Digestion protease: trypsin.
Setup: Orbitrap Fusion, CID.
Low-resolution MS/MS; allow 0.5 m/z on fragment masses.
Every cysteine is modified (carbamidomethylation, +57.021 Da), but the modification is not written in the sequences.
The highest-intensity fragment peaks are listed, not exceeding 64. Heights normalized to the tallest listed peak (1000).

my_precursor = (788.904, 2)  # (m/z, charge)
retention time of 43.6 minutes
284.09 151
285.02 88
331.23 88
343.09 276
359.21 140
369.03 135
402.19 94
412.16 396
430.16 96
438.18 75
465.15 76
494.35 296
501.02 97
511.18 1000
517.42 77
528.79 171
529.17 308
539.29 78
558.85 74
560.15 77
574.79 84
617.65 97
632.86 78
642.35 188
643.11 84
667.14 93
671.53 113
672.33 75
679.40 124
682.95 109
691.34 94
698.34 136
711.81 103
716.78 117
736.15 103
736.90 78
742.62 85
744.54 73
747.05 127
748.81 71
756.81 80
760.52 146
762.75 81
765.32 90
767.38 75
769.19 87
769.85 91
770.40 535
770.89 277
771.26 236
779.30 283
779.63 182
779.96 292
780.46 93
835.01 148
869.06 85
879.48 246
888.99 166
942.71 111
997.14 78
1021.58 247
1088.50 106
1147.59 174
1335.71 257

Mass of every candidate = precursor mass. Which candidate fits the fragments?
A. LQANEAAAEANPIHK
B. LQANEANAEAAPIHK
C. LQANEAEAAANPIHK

Candidate A, LQANEAAAEANPIHK. Count the b and y ions that match: 10 for A, 7 for B and 8 for C.

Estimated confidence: 99%
Interpreted peaks:
284.09  y2
494.35  y4
679.40  y6
879.48  y8
1021.58  y10
511.18  y10(2+)
632.86  y12(2+)
1335.71  y13
698.34  b7
539.29  b5-NH3
779.96  parent-H2O(2+)